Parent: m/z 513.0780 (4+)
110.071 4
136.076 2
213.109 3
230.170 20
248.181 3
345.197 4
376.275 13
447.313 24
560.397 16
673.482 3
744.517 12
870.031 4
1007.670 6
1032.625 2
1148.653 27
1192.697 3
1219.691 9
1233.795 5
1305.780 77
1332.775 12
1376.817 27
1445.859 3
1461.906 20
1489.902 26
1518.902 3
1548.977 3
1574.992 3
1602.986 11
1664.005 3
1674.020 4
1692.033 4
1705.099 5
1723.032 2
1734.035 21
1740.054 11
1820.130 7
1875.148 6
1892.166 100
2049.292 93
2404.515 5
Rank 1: (tmt)-DK(tmt)MK(tmt)DAIIAK(tmt)
Estimated probability: 99%
PTMs: a TMT 6/10/11-plex tag on the N-terminus, a TMT 6/10/11-plex tag on K2, a TMT 6/10/11-plex tag on K4 and a TMT 6/10/11-plex tag on K10; Precursor error: -0.5 ppm; Cleavages seen: 6 of 9; Protein's organism: Homo sapiens; Measured neutral mass: 2048.283 Da
Fragment ions:
- y1, 376.275
- y2, 447.313
- y3, 560.397
- y4, 673.482
- y5, 744.517
- y9, 1705.099
- b1, 345.197
- b5, 1305.780
- b6, 1376.817
- b7, 1489.902
- b8, 1602.986
- b9, 1674.020
- a7, 1461.906
- a8, 1574.992
- p, 2049.292
- cleaved tag, 230.170

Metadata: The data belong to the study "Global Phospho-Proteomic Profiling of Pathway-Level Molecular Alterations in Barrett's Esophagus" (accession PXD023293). Species of origin: Homo sapiens. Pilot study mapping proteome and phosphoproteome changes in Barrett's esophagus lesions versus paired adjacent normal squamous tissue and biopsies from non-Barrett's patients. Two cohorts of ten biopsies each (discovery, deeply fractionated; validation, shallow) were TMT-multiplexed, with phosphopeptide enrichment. The protein sample was treated with trypsin for digestion. Acquired on Q Exactive HF-X. The software merged each recognised isotope cluster into one peak at charge 1.